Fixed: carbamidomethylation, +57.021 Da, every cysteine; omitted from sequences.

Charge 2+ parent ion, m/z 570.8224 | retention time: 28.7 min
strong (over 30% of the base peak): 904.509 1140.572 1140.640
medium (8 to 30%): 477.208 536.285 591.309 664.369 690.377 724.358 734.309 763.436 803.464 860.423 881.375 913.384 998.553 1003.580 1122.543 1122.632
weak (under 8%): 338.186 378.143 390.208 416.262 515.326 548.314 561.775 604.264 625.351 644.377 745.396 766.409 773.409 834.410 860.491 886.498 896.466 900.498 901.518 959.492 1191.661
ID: HVTIVSELSR
Estimated confidence: confident, 99%
Formula: C49H85N15O16
Error: +0.3 ppm
Backbone bonds with an ion: 6 of 9
Order taken from the database: S6-E7, L8-R10
Peaks accounted for: y8 904.51, precursor 1140.64, y6 690.38, y7 803.46, y9 1003.58, y5 591.31, y8-18 886.50, b3 338.19, b7 766.41

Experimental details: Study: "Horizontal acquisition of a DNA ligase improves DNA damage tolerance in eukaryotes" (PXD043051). Organism(s): Adineta vaga. Sample conditions: material: whole animal soluble protein extract. Protein digestion was performed with trypsin. MS used: timsTOF Pro.